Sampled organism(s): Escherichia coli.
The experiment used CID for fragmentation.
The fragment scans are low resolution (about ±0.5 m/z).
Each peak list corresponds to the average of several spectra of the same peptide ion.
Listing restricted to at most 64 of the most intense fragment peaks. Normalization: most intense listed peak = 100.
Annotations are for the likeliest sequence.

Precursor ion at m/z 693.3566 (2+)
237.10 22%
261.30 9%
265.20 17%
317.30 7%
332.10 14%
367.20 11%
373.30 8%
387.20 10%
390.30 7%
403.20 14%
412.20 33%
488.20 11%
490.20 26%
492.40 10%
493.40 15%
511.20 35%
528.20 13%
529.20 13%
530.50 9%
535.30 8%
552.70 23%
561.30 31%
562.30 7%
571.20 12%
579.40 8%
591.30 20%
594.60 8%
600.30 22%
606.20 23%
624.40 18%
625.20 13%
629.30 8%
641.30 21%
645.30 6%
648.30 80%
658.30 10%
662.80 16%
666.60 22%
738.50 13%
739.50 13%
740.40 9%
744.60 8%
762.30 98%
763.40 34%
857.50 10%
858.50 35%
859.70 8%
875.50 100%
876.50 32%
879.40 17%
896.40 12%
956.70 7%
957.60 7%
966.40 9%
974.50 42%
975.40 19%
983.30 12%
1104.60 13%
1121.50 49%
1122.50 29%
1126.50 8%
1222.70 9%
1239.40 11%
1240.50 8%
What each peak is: 237.10 -> a2, 265.20 -> b2, 332.10 -> y3, 403.20 -> y4, 412.20 -> b3, 490.20 -> y5, 511.20 -> b4, 561.30 -> y11(2+), 591.30 -> y6, 624.40 -> b5, 648.30 -> y7, 738.50 -> b6, 762.30 -> y8, 763.40 -> y8 isotope, 875.50 -> y9, 876.50 -> y9 isotope, 879.40 -> b8-17, 896.40 -> b8, 957.60 -> y10-17, 966.40 -> b9-17, 974.50 -> y10, 975.40 -> y10 isotope, 1121.50 -> y11, 1122.50 -> y11 isotope
Suggested sequence: TYFVLNGTSAANK (prob. 99%)
Calculated mass: 1384.6987 Da
Backbone bonds with an ion: 9 of 12
Source protein: Constitutive ornithine decarboxylase (speC, P21169)
Residues: 184-196